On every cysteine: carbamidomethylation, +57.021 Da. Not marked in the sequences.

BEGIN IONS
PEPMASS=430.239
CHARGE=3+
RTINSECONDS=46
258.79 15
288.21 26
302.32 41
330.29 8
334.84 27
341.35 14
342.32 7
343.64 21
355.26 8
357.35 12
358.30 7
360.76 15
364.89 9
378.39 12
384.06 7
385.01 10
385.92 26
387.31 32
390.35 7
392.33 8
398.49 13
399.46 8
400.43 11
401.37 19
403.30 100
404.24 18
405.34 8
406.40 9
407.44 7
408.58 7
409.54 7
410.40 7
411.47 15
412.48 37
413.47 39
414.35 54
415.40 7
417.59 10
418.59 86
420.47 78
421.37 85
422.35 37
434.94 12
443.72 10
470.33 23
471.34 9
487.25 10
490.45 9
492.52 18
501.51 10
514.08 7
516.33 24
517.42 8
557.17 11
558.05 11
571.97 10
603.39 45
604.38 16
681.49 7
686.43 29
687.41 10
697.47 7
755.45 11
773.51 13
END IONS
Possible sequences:
- KVIESESLDLR	99%
PTMs: none
Monoisotopic mass: 1287.7034 Da
Bonds covered: 6 of 10
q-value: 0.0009
Stretches of unproven order: K1-I3, S5-E6, L10-R11
Peak labels: {"y3": 403.30, "y5": 603.39, "y5^2": 302.32, "b7^2": 387.31, "b6": 686.43, "y2": 288.21, "y4": 516.33, "b4": 470.33, "b6^2": 343.64, "y3 iso1": 404.24, "y5 iso1": 604.38, "b3": 341.35, "b7": 773.51, "b8-H2O^2": 434.94, "b7-H2O^2": 378.39, "b7-H2O": 755.45, "b6 iso1": 687.41, "b8^2": 443.72, "b9^2": 501.51, "b4 iso1": 471.34, "y4 iso1": 517.42}

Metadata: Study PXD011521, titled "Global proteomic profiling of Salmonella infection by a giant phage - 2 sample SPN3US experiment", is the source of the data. The proteins were cleaved with trypsin. Analysis was carried out on LTQ Orbitrap Velos. Fragments were measured at unit resolution, so match them within 0.5 m/z.